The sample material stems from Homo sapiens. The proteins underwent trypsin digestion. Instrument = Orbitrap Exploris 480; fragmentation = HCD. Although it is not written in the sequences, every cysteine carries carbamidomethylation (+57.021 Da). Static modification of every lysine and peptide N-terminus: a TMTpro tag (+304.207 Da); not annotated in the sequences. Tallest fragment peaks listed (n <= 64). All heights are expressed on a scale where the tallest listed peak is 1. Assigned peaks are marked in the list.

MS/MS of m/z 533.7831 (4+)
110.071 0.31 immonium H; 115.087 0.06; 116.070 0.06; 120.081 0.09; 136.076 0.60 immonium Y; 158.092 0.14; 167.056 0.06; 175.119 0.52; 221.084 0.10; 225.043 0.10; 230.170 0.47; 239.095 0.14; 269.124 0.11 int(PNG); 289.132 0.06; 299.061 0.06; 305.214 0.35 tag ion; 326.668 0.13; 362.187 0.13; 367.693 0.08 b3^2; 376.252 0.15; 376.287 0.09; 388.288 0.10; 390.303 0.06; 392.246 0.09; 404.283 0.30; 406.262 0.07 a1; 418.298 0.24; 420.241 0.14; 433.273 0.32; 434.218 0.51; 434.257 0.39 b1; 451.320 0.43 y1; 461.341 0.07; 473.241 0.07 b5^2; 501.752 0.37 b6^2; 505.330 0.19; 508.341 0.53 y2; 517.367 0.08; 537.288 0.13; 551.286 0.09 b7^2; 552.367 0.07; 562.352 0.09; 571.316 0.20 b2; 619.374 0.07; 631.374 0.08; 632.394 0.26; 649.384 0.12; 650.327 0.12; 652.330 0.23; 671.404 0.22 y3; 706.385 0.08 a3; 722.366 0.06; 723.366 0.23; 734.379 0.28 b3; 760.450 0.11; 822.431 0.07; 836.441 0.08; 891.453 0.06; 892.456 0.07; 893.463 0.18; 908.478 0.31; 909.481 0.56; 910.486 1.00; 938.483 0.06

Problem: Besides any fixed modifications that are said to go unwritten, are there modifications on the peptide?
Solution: No reportable modification.

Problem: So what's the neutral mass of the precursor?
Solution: With 1.00728 as the proton mass, (m/z − 1.00728) × 4 = 2131.103 Da.

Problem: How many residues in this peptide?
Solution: 13 residues long.

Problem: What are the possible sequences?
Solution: EHYPNGVCTVYGK
Confidence: firm
Other possibilities: none

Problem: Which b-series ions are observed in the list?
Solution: b1, b2, b3, b5, b6 and b7.

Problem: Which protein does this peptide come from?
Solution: F-actin-capping protein subunit alpha-2 (CAPZA2, P47755), residues 134 to 146.

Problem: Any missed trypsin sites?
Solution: None present.

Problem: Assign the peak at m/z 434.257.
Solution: Ion: b1. m/z: 434.257. Corresponds to the first residue (E), charge 1+.